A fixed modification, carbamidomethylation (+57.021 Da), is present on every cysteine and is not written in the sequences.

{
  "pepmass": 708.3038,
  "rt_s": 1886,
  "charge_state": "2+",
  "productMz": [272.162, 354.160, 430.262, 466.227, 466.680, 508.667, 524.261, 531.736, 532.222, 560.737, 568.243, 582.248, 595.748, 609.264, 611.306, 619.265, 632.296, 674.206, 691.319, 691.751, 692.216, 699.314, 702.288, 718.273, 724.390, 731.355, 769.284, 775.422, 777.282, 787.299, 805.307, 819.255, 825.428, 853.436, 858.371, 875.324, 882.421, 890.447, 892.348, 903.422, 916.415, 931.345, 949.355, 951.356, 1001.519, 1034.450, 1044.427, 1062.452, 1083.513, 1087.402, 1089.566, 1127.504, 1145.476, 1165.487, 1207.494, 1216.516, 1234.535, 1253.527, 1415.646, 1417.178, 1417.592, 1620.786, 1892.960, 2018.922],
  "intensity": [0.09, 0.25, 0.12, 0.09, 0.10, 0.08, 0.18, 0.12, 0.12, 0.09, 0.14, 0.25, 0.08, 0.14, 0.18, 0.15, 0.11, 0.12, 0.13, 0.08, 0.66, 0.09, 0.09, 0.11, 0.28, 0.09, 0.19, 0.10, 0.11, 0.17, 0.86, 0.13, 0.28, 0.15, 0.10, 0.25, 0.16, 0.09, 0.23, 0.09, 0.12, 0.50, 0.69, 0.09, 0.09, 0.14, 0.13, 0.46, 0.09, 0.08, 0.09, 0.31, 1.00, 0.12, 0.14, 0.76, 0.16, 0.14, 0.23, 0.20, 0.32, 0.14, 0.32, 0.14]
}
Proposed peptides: {"SCADEELSGITAY": 0.99}
Modified residues: only the fixed ones
Elemental formula: C58H90N14O25S
Intensity explained: 51%
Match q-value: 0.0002
Precursor neutral mass: 1414.593 Da
Ions assigned:
internal-GIT 272.16
y3 354.16
y6 611.31
b6-18 674.21
b6 692.22
y7 724.39
b7-18 787.30
b7 805.31
y8 853.44
b8 892.35
b9-18 931.35
b9 949.36
a10 1034.45
b10-18 1044.43
b10 1062.45
b11-18 1145.48
b12-18 1216.52
b12 1234.54

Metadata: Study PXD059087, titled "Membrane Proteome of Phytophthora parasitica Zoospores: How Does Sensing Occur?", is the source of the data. Species of origin: Phytophthora nicotianae. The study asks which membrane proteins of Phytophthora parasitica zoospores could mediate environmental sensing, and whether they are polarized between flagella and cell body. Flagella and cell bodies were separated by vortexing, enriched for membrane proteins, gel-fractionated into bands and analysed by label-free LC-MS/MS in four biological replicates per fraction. Conditions of this sample: material: zoospore cell body membrane fraction; time: zoospore stage; medium: V8 liquid medium, then 2% water agar for 7 days, zoospores released in water; extract: membrane-enriched (Mem-PER), SDS-PAGE gel band in-gel tryptic digest. Digestion: trypsin. Source instrument: timsTOF Pro.